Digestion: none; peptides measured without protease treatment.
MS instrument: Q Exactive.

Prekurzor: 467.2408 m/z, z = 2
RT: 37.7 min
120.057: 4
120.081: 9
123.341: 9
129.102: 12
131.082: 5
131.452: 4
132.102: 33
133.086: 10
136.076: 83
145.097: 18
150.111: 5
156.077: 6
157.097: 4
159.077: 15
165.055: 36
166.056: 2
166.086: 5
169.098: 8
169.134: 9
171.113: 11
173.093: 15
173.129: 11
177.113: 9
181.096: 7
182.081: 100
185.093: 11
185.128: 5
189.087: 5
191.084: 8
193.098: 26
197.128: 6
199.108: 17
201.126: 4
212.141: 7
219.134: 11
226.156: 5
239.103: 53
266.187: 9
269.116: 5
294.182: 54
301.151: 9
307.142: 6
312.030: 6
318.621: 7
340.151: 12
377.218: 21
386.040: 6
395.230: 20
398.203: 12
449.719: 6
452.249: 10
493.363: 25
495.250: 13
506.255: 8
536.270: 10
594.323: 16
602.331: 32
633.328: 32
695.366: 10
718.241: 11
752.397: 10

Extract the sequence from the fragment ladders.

The precursor at m/z 467.2408, charge 2+, has a neutral mass of 932.467 Da.

The y-ion series, read from the C-terminus, with a start of 19.018 (water plus a proton):
y1 182.081: +163.063 = Y
y2 239.103: +57.022 = G
y3 340.151: +101.048 = T
y5 536.270: +196.119 = a gap (could be P + V, in either order)
y6 633.328: +97.058 = P
The whole peptide (MH+) lies 300.15 above the last y ion, matching a gap (residues unknown)

We read the b series from the N-terminus, starting from a proton (1.007):
b2 173.093: +172.086 = a gap (could be A + T, in either order)
b3 301.151: +128.058 = Q
b4 398.203: +97.052 = P
b5 495.250: +97.047 = P
b6 594.323: +99.073 = V
b7 695.366: +101.043 = T
b8 752.397: +57.031 = G
MH+ less water exceeds the last b ion by 163.07, corresponding to Y

Sequence with mass gaps: [172.086 Da]QPPVTGY.

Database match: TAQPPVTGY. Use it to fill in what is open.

172.086 = TA (calculated 172.085)
Total: 932.460 Da calculated, 932.467 Da from the precursor.

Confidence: confident
Assigned peaks:
y1: 182.081
Y immonium: 136.076
internal PPV: 294.182
y2: 239.103
y6: 633.328
internal PPVT: 395.230
a2: 145.097
b6: 594.323
b2: 173.093
internal TG: 159.077
b5: 495.250
y3: 340.151
b4: 398.203
internal VT-CO: 173.129
internal PPVTG: 452.249
y5: 536.270
b7: 695.366
b8: 752.397
b3: 301.151
internal PV-CO: 169.134
internal PV: 197.128
internal TG-CO: 131.082
internal VT: 201.126